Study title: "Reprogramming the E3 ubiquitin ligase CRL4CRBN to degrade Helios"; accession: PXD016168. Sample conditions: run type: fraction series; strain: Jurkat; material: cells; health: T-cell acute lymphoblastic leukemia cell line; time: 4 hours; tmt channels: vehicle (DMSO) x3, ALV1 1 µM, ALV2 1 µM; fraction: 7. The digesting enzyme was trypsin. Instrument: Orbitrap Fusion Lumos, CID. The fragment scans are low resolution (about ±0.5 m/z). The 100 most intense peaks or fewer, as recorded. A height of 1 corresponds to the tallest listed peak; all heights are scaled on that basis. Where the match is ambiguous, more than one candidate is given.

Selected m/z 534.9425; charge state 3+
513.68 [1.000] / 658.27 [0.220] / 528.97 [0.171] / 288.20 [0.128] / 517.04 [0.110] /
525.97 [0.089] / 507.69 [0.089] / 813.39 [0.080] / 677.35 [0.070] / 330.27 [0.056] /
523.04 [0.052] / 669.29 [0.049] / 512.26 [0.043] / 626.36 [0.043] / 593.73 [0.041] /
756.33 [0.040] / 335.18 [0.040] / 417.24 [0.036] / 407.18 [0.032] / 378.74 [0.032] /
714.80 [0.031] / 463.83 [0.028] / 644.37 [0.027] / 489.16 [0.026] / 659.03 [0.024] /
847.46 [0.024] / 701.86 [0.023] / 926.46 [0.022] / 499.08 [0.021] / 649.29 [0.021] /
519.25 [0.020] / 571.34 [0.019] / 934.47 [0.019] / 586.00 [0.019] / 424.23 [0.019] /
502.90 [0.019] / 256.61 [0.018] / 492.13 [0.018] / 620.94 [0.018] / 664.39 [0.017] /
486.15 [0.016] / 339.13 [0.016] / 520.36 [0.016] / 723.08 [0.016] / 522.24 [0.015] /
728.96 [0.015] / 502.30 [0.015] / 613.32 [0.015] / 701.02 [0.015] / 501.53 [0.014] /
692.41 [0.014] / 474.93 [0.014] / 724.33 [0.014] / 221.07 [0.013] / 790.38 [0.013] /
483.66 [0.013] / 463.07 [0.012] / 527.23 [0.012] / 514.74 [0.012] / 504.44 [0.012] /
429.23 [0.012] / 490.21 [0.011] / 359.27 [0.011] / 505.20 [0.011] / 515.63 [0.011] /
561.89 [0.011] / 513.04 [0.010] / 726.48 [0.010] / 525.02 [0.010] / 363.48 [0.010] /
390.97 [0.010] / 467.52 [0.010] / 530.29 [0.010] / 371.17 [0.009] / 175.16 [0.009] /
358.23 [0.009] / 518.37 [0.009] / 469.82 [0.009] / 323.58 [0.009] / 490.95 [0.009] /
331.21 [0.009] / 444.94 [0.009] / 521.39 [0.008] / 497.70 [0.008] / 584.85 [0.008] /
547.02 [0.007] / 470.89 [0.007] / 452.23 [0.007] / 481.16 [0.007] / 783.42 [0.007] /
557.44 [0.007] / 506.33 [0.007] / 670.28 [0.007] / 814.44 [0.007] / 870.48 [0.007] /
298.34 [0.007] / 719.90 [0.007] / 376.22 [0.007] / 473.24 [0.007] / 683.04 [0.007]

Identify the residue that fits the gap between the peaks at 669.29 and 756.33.
The residue matching the gap of 87.04 is serine (S), residue mass 87.03.

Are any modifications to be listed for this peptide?
Yes. Mods: a TMT 6/10/11-plex tag on the N-terminus and oxidation on M4.

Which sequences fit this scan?
(tmt)-QATM(ox)LGSHDELR (prob. 99%)

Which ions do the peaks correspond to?
658.27 [b10++], 288.20 [y2], 813.39 [y7], 677.35 [b4], 330.27 [a1], 669.29 [y5], 512.26 [b3-H2O], 593.73 [b9++], 756.33 [y6], 335.18 [y5++], 417.24 [y3], 407.18 [y7++], 378.74 [y6++], 714.80 [b11++], 463.83 [y8++], 847.46 [b6], 926.46 [y8], 670.28 [y5 isotope], 814.44 [y7 isotope]

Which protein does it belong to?
DNA-directed RNA polymerase I subunit RPA1 (POLR1A, O95602), residues 1683 to 1694.

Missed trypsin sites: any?
Missed cleavages: none.